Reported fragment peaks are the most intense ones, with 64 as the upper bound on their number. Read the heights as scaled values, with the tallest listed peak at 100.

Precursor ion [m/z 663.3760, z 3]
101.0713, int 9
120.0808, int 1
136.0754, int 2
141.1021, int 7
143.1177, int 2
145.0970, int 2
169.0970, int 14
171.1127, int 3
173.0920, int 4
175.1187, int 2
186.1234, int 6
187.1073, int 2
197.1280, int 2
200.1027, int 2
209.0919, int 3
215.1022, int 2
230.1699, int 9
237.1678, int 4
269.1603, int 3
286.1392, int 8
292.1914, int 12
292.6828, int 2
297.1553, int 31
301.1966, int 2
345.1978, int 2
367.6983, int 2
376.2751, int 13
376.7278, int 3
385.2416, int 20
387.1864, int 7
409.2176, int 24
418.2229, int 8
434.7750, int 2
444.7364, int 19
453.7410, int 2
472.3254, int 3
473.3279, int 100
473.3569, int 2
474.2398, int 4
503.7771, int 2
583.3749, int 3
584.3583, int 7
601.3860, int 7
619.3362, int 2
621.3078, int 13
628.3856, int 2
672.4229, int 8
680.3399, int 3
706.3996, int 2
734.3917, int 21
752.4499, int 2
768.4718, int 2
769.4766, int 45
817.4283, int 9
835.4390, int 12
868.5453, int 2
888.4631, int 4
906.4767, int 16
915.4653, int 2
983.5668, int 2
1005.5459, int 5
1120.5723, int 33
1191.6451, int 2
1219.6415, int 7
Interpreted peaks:
376.2751,y1
473.3279,y2
237.1678,y2++
601.3860,y3
301.1966,y3++
672.4229,y4
769.4766,y5
385.2416,y5++
868.5453,y6
434.7750,y6++
983.5668,y7
345.1978,b1
474.2398,b2
621.3078,b3
734.3917,b4
835.4390,b5
906.4767,b6
1005.5459,b7
1120.5723,b8
1219.6415,b9
583.3749,y3-H2O
584.3583,y3-NH3
292.6828,y3-NH3++
752.4499,y5-NH3
376.7278,y5-NH3++
817.4283,b5-H2O
888.4631,b6-H2O
706.3996,a4
1191.6451,a9
141.1021,int(PA-CO)
143.1177,int(AV-CO)
145.0970,int(TA-CO)
169.0970,int(PA)
171.1127,int(AV)
173.0920,int(TA)
187.1073,int(VD-CO)
197.1280,int(VP)
200.1027,int(AQ)
215.1022,int(VD)
286.1392,int(AVD)
297.1553,int(PAQ)
387.1864,int(TAVD)
101.0713,Q immonium
120.0808,F immonium
230.1699,cleaved tag
Best candidate: [TMT6plex]-DEFITAVDVPAQPK[TMT6plex]
Chance of being right: 99%
Modified residues: a TMT 6/10/11-plex tag on the N-terminus and a TMT 6/10/11-plex tag on K14 | Chemical formula: C85[13C]8H148N18[15N]2O27 | Calculated mass: 1987.1032 Da | Precursor error: +1.5 ppm | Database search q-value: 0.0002 | From protein: Xanthine dehydrogenase family protein subunit M (DQK91_14280, A0A6P1ZIL5) | Protein positions: 207-220 | Species: Oceanidesulfovibrio marinus | Order not shown by the fragments: none

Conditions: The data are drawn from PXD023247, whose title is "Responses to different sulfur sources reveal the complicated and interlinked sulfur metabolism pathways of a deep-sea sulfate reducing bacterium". The sample was taken from Oceanidesulfovibrio marinus. The sample: run type: fraction series; strain: CS1; material: cells. The sample was digested using trypsin. Instrument: Q Exactive Plus, HCD.